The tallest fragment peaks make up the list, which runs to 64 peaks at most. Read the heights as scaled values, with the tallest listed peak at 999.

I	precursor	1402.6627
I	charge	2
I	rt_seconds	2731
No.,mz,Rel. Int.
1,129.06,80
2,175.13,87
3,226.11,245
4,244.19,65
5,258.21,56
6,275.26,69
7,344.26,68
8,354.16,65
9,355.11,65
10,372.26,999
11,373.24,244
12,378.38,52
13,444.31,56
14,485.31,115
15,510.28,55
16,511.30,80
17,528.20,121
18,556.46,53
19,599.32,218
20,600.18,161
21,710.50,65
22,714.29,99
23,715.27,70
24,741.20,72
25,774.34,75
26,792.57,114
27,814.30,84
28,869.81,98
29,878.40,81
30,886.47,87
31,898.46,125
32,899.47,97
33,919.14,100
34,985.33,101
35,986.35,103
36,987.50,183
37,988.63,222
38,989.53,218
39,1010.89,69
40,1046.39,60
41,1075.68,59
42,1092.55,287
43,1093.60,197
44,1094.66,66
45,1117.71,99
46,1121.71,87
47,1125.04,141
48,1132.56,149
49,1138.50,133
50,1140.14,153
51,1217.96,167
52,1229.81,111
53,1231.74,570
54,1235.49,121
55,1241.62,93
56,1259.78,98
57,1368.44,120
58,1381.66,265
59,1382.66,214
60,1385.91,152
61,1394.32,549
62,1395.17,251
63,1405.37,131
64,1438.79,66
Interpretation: GKGTPSPSWSQQCSGSLETATDNLPQK (very strong, 99%)
Theoretical neutral mass: 2803.3083 Da | Error: +0.9 ppm | Intensity explained: 34% | Cleavages seen: 13 of 26 | Protein match: Protein Shroom3 (Shroom3, Q9QXN0) | Taxon: Mus musculus | Order taken from the database: G1-T4, P5-S6, P7-W9, C13-S16, L17-E18, A20-T21, Q26-K27
Fragment annotation:
  372.26 y3
  226.11 b3-NH3
  373.24 y3 isotope
  599.32 y5
  987.50 y9
  898.46 b9
  528.20 b6
  485.31 y4
  1229.81 y11
  985.33 b10
  714.29 y6
  1241.62 b12
  886.47 y8
  129.06 y1-H2O
  511.30 b6-NH3
  275.26 y2
  344.26 b4
  354.16 y3-H2O
  258.21 y2-NH3
  510.28 b6-H2O

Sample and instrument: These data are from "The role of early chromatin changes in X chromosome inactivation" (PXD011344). Taxon: Mus musculus. Conditions of this sample: strain: TX1072 female embryonic stem cell line or derived clone; material: embryonic stem cell nuclear extract; extract: anti-FLAG immunoprecipitation, on-bead digest. Protein digestion was performed with trypsin. The mass spectrometer used was Orbitrap Fusion, with HCD as the fragmentation method. MS2 resolution: low (0.5 m/z tolerance).